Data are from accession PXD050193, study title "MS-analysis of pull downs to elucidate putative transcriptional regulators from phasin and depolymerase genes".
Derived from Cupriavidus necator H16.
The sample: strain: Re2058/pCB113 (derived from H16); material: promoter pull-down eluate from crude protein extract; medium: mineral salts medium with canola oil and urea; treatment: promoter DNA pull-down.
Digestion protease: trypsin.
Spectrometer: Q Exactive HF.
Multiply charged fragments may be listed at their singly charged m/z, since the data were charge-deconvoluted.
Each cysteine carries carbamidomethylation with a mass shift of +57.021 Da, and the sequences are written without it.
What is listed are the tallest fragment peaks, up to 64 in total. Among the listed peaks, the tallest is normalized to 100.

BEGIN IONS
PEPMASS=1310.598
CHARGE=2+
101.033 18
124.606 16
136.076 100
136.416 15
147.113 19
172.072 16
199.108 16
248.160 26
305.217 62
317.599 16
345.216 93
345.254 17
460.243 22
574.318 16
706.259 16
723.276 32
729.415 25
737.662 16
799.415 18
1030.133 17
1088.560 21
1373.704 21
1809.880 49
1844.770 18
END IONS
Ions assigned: 147.113 = y1; 248.160 = y2; 345.216 = y3; 460.243 = y4; 729.415 = y7; 1088.560 = y10; 1373.704 = y13; 1809.880 = y17; 172.072 = b2; 723.276 = b7-NH3; 199.108 = int. PT; 136.076 = immonium Y
Candidates, best first: {"GNYGYNAASGEYGDLVEMGVLDPTK": "90%"}
Chemical formula: C114H170N28O41S
Theoretical neutral mass: 2619.1799 Da
Intensity explained: 64%
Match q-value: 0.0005
Protein: Chaperonin GroEL (groEL, Q0KDR7)
Taxon: Cupriavidus necator
Measured neutral mass: 2619.181 Da